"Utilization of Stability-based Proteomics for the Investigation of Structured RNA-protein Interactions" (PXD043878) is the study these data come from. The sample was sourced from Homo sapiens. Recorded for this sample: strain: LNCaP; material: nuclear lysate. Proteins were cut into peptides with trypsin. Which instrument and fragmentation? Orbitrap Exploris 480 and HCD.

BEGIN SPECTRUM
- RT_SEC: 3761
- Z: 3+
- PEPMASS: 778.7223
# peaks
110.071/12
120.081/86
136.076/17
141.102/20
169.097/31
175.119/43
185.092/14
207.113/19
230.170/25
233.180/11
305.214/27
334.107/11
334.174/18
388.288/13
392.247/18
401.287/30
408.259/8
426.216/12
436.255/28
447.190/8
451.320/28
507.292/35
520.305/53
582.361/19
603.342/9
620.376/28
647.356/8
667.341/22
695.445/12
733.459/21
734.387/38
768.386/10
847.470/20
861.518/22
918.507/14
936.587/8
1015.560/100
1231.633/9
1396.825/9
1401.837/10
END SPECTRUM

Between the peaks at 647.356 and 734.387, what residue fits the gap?
The spacing of 87.031 matches serine (S), whose residue mass is 87.032.

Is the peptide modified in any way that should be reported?
Yes. Modification entry: a TMTpro tag on the N-terminus and oxidation on M3.

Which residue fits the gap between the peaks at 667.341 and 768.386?
Gap: 101.045 | Match: threonine (T) | Residue mass: 101.048

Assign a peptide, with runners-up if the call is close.
[+304.2071]-SQM[+15.9949]TTSFTDPAISMDLLR, almost certain

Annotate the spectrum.
* 120.081 = F immonium
* 141.102 = internal-PA-CO
* 169.097 = internal-PA
* 175.119 = y1
* 305.214 = tag ion
* 334.107 = internal-SMD
* 392.247 = b1
* 401.287 = y3
* 447.190 = internal-ISMD
* 520.305 = b2
* 603.342 = b3-CH4SO
* 647.356 = y5
* 667.341 = b3
* 734.387 = y6
* 768.386 = b4
* 847.470 = y7
* 918.507 = y8
* 1015.560 = y9
* 1231.633 = y11

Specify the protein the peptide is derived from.
Deoxynucleotidyltransferase terminal-interacting protein 1 (DNTTIP1, Q9H147), residues 54 to 71.

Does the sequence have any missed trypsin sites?
No site was missed.

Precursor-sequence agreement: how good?
-5.0 ppm, based on a calculated m/z of 778.7262.